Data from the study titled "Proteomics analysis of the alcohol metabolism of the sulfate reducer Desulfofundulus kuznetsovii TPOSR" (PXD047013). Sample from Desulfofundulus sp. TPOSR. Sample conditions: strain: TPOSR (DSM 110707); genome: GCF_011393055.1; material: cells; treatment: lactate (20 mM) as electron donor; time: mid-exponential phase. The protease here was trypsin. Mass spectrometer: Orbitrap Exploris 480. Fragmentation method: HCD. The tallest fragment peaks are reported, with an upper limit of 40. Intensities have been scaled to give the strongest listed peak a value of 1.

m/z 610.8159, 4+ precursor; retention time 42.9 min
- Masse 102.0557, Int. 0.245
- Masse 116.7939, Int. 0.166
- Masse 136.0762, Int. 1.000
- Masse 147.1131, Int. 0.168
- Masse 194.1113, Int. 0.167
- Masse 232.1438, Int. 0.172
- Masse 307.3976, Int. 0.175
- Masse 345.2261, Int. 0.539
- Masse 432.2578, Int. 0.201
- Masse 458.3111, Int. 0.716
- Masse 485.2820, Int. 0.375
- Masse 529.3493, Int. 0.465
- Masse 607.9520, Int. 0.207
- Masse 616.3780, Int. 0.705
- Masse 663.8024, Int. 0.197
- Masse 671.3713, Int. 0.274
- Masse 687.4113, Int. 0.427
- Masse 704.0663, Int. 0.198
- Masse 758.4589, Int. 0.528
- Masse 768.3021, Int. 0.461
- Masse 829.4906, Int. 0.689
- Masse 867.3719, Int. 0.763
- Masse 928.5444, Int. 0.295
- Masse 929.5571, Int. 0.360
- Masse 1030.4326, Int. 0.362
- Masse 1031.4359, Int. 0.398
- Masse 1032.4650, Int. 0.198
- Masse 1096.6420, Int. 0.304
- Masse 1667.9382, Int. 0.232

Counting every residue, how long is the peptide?
Length: 24 residues.

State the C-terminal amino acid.
Arginine, symbol R.

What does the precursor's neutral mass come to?
With 1.00728 as the proton mass, (m/z − 1.00728) × 4 = 2439.234 Da.

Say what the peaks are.
232.1438 = y2 +GR, 345.2261 = y3 +L, 458.3111 = y4 +I, 529.3493 = y5 +A, 616.3780 = y6 +S, 687.4113 = y7 +A, 758.4589 = y8 +A, 829.4906 = y9 +A, 1096.6420 = y12 +PAV, 768.3021 = b7, 867.3719 = b8 +V, 1030.4326 = b9 +Y, 663.8024 = b12-H2O 2+, 102.0557 = Imm-E, 136.0762 = Imm-Y, 1031.4359 = b9 isotope

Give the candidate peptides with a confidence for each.
MGHPESEVYLSNPAVAAASAILGR (confident, 99%)

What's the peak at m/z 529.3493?
Ion y5 is the peak at m/z 529.3493: the last 5 residues (AILGR), charge 1+.